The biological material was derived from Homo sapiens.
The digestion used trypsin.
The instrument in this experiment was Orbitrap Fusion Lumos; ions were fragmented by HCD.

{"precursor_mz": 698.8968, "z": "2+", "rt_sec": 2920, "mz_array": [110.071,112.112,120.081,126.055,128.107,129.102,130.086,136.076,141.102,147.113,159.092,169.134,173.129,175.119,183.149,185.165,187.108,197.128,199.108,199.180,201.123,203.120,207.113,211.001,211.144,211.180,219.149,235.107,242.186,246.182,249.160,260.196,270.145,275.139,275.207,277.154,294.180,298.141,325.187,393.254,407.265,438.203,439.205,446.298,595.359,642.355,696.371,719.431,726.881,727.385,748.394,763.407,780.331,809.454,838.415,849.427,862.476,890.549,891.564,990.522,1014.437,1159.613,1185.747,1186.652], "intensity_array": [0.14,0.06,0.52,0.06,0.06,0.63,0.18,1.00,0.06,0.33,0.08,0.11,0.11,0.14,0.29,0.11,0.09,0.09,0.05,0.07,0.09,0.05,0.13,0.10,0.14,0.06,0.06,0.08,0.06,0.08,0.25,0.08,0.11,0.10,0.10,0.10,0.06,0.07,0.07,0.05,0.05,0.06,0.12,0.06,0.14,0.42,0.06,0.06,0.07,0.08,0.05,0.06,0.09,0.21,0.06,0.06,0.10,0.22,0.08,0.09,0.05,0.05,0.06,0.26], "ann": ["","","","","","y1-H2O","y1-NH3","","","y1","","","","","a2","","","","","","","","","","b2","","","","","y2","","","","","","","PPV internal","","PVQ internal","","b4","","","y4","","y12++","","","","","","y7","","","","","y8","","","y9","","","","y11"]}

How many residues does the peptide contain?
13 residues long.

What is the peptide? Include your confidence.
LPPVQVAMDSLVK (very strong)

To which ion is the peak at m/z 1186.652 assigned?
Identity of m/z 1186.652: y11 - the last 11 residues (PVQVAMDSLVK), charge 1+.

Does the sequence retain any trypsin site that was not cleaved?
The peptide contains none.

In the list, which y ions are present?
y1, y2, y4, y7, y8, y9, y11 and y12.